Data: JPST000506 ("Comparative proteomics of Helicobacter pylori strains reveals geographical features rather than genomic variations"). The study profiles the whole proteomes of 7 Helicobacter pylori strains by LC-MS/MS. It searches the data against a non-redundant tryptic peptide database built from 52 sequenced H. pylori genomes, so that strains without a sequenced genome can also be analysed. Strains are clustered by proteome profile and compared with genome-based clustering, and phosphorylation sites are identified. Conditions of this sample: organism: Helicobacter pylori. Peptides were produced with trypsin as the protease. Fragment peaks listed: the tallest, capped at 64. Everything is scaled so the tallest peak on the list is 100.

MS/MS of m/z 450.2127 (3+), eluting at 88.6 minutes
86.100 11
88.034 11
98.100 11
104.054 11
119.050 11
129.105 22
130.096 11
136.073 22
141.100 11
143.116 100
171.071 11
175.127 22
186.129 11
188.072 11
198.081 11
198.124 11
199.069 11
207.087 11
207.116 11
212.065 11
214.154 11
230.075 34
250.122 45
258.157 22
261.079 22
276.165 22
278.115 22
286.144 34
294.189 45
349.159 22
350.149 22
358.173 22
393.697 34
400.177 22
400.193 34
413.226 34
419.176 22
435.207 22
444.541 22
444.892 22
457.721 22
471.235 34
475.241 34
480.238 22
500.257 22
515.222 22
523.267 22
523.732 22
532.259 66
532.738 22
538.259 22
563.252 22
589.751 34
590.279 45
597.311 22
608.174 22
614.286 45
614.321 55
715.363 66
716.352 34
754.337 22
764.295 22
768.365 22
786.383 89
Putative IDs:
1. (+57.02)-LDNYATNSHTR (85%)
Elemental formula: C55H85N19O21; Monoisotopic mass: 1347.6167 Da; Cleavages seen: 9 of 10; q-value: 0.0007; Precursor neutral mass: 1347.616 Da
Ions assigned:
- 276.165: y2
- 413.226: y3
- 207.116: y3²⁺
- 500.257: y4
- 614.286: y5
- 715.363: y6
- 358.173: y6²⁺
- 786.383: y7
- 393.697: y7²⁺
- 475.241: y8²⁺
- 532.259: y9²⁺
- 589.751: y10²⁺
- 286.144: b2
- 400.177: b3
- 563.252: b4
- 258.157: y2-H2O
- 349.159: y6-H2O²⁺
- 768.365: y7-H2O
- 523.732: y9-NH3²⁺
- 143.116: a1
- 444.541: p-NH3³⁺
- 230.075: internal DN
- 250.122: internal NY-CO
- 278.115: internal NY
- 136.073: immonium Y